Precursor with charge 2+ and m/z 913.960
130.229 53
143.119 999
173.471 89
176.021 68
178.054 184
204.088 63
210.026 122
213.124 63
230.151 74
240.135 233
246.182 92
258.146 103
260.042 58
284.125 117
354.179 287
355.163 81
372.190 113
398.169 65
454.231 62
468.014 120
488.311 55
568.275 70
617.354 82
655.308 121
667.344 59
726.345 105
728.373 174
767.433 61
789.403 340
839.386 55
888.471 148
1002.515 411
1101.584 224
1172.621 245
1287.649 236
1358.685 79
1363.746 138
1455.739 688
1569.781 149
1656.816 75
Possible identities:
#1 [+57.0215]-ISNPADAVNVGDELEVK: 85%
Formula: C77H127N21O30; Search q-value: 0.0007; Neutral mass: 1825.905 Da; Residues whose order the peaks leave open: G11-D12, L14-E15, V16-K17
Peak assignments: 143.119: a1, 230.151: a2, 240.135: b2-H2O, 246.182: y2, 258.146: b2, 284.125: PAD internal, 354.179: b3-H2O, 355.163: b3-NH3, 372.190: b3, 398.169: NPAD internal, 454.231: PADAV internal, 488.311: y4, 568.275: PADAVN internal, 617.354: y5, 655.308: b6, 726.345: b7, 728.373: y14 2+, 789.403: y7, 888.471: y8, 1002.515: y9, 1101.584: y10, 1172.621: y11, 1287.649: y12, 1358.685: y13, 1455.739: y14, 1569.781: y15, 1656.816: y16

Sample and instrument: The biological source of the sample is Candidatus Kuenenia stuttgartensis. The sample: run type: fraction series; strain: CSTR1; material: cell extract; extract: size exclusion fraction F4 (0.5 mL); fraction: F4. Peptides were produced with trypsin as the protease. Acquisition: HCD on Orbitrap Fusion.